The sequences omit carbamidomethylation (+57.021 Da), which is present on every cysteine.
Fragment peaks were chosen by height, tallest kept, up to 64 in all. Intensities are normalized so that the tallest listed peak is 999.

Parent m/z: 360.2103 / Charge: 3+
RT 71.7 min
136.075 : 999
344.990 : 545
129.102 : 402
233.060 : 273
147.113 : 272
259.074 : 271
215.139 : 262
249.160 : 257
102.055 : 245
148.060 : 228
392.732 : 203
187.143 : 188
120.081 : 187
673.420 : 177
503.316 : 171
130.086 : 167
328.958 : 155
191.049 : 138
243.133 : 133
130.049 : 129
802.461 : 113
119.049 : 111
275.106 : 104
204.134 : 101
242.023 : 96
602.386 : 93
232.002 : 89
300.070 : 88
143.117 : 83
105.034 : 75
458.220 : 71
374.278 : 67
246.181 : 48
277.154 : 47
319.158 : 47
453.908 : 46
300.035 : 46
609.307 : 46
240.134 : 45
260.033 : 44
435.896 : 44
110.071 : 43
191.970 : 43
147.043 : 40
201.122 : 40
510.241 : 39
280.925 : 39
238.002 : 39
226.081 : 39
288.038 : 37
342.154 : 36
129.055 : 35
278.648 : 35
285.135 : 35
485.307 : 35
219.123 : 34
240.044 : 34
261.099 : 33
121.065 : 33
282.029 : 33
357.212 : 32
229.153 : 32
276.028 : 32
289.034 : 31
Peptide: YLEAVEKVK
Probability correct: 0.99
PTMs: none; Elemental formula: C50H83N11O15; Calculated monoisotopic mass: 1077.6070 Da; Error: +1.9 ppm; Intensity explained: 43%; Protein match: RNA-binding protein RO60 (RO60, P10155); Position in protein: 228-236; Protein's organism: Homo sapiens; Measured neutral mass: 1077.609 Da; Residues whose order the peaks leave open: Y1-L2
Assignments:
* 147.11 = y1
* 246.18 = y2
* 374.28 = y3
* 503.32 = y4
* 602.39 = y5
* 673.42 = y6
* 802.46 = y7
* 277.15 = b2
* 129.10 = y1-H2O
* 130.09 = y1-NH3
* 229.15 = y2-NH3
* 485.31 = y4-H2O
* 392.73 = y7-H2O^2
* 249.16 = a2
* 357.21 = int VEK
* 102.06 = E immonium
* 136.08 = Y immonium

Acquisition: Derived from Homo sapiens. Recorded for this sample: material: colorectal tissue, microdissected cells (FFPE); clinical group: normal mucosa. Proteins were subjected to digestion with trypsin. Fragmentation used: HCD.